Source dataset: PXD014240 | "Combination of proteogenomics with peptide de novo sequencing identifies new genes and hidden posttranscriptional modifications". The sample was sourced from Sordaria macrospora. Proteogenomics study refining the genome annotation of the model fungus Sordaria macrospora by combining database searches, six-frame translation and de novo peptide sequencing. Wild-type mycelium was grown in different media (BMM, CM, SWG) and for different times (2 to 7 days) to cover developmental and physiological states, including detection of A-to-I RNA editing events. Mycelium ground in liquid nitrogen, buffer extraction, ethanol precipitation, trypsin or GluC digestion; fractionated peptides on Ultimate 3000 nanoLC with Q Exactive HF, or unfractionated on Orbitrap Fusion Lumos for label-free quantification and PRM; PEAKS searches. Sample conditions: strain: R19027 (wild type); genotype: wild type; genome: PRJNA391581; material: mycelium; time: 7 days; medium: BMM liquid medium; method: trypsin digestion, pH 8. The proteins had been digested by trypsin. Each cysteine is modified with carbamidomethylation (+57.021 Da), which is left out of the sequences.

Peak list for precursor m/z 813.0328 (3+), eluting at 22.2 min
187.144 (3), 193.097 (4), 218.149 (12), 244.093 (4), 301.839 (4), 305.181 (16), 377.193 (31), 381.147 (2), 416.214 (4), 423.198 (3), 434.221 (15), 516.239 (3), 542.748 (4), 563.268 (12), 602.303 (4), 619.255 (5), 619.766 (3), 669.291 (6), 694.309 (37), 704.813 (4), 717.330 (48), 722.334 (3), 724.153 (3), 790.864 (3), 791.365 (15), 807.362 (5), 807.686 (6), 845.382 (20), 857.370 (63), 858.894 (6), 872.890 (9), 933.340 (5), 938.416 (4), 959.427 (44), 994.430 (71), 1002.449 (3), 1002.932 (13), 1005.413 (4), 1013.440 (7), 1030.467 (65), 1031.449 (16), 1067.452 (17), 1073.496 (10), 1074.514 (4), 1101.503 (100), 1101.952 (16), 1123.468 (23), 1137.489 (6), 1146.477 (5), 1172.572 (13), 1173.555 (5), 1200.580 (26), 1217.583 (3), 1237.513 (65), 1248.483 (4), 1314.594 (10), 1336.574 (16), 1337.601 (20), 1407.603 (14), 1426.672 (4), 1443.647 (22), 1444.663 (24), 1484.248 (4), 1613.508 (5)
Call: GYRPQDQNAAVNEHYMEESAK
Match confidence: 99%
Competing matches: none in contention
Modifications: none; Chemical formula: C102H153N31O37S; Theoretical neutral mass: 2436.0764 Da; Precursor error: +0.1 ppm; Bond coverage: 16 of 20; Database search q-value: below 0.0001; Species: Sordaria macrospora; Precursor neutral mass: 2436.077 Da; Order not shown by the fragments: G1-R3, P4-Q5, A20-K21
Assigned peaks:
- a2, 193.097
- y2, 218.149
- internal QD, 244.093
- y3, 305.181
- b3, 377.193
- y4-H2O, 416.214
- b7²⁺, 423.198
- y4, 434.221
- b10-NH3²⁺, 542.748
- y5, 563.268
- b5, 602.303
- y10²⁺, 619.255
- y6, 694.309
- b6, 717.330
- b13²⁺, 722.334
- b14²⁺, 790.864
- precursor-NH3³⁺, 807.362
- b7, 845.382
- y7, 857.370
- b8, 959.427
- y8, 994.430
- b17²⁺, 1002.449
- b9-NH3, 1013.440
- b9, 1030.467
- b10, 1101.503
- b19-NH3²⁺, 1101.952
- y9, 1123.468
- b20-NH3²⁺, 1137.489
- a11, 1172.572
- b11, 1200.580
- y10, 1237.513
- b12, 1314.594
- y11, 1336.574
- y12, 1407.603
- b13, 1443.647